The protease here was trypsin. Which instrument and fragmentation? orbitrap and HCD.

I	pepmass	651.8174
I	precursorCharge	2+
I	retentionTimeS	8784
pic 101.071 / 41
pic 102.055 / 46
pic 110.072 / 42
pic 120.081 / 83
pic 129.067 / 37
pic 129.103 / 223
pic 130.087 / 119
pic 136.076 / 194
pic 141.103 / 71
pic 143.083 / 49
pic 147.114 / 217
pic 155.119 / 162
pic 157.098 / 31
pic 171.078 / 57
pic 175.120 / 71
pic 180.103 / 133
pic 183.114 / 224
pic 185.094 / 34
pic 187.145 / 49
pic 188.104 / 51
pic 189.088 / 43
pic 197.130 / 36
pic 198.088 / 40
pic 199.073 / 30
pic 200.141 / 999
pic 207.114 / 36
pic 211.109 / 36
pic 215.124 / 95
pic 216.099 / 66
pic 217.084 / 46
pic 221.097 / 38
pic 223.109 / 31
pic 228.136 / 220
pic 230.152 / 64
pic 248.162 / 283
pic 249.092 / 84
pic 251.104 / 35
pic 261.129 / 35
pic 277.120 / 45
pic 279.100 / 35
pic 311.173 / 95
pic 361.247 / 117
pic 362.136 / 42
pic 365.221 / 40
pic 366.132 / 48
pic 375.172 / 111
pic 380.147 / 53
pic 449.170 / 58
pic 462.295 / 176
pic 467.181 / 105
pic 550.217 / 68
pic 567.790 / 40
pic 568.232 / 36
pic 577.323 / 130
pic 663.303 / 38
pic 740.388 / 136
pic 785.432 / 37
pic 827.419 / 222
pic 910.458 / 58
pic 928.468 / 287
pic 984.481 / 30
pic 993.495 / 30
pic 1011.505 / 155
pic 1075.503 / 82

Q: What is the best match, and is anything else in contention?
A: NLM[Oxidation]TSYDTLTK
Probability: 99%

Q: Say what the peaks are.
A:
200.141: a_2
928.468: y_8
248.162: y_2
129.103: y_1-H2O
827.419: y_7
228.136: b_2
147.114: y_1
136.076: Y immonium
462.295: y_4
1011.505: y_9-CH4SO
740.388: y_6
577.323: y_5
130.087: y_1-NH3
361.247: y_3
375.172: b_3
467.181: internal TSYD
311.173: b_3-CH4SO
249.092: internal M[Oxidation]T
1075.503: y_9
230.152: y_2-H2O
910.458: y_8-H2O
171.078: internal TS-H2O
380.147: internal YDT
366.132: internal SYD
217.084: internal DT
189.088: internal TS
362.136: internal YDT-H2O
221.097: internal M[Oxidation]T-CO
211.109: b_2-NH3
261.129: internal LM[Oxidation]
251.104: internal SY
279.100: internal YD
223.109: internal SY-CO
199.073: internal DT-H2O

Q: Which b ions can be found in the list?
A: b2 and b3.